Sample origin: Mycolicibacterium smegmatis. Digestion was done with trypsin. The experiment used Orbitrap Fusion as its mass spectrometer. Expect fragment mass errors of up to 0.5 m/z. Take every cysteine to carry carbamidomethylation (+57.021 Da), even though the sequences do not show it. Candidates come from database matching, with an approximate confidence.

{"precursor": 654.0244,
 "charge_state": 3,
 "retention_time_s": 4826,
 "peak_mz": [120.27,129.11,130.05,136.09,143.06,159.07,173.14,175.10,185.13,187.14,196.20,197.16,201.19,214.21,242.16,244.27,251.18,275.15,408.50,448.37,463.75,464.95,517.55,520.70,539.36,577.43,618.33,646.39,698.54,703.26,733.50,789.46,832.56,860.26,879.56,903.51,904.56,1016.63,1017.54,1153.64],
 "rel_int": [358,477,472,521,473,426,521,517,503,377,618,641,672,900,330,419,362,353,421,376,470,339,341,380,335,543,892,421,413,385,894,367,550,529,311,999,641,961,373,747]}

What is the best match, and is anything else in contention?
QLALMIHHLAVDAVSWR [99%]

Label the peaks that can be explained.
y1 175.10, y5 618.33, y6 733.50, y7 832.56, y8 903.51, y9 1016.63, y10 1153.64, y10++ 577.43, y15++ 860.26, b2 242.16, b5-H2O 539.36, b7-H2O 789.46, a2 214.21, y3 or b12+++ 448.37, imm(W) 159.07, y8 isotope 904.56, y9 isotope 1017.54

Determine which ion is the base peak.
For m/z 903.51, the assignment is y8: the last 8 residues (AVDAVSWR), charge 1+.

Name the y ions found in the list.
y1, y5, y6, y7, y8, y9, y10 and y15.

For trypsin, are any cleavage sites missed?
Zero.

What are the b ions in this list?
b2.